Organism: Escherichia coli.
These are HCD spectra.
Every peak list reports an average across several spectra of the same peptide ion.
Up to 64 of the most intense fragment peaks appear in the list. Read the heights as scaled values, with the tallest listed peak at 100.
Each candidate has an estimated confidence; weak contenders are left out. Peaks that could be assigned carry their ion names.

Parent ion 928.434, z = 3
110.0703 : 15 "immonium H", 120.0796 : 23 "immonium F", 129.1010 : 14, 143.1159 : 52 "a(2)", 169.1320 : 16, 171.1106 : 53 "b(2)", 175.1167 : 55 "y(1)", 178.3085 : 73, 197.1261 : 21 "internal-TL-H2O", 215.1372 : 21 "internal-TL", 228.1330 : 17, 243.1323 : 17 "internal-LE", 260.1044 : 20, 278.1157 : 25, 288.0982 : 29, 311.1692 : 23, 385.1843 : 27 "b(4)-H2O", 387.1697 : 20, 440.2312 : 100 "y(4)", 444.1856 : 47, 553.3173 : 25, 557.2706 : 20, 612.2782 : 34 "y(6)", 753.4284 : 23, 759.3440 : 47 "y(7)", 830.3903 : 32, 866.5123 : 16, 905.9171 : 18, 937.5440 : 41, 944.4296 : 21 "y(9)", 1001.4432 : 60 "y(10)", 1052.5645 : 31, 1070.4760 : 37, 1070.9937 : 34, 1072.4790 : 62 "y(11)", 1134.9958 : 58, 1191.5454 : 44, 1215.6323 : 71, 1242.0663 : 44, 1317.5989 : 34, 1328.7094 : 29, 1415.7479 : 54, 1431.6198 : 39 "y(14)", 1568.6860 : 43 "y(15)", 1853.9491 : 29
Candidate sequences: {"VAMTLEEAEAAVHDMLAGNAFGDAGHR": "highly likely"}
Chemical formula: C117H183N35O40S2 | Explained intensity: 43% | From protein: Phosphoribosylamine--glycine ligase (purD, P15640) | Location: 157-183 | Protein's organism: Escherichia coli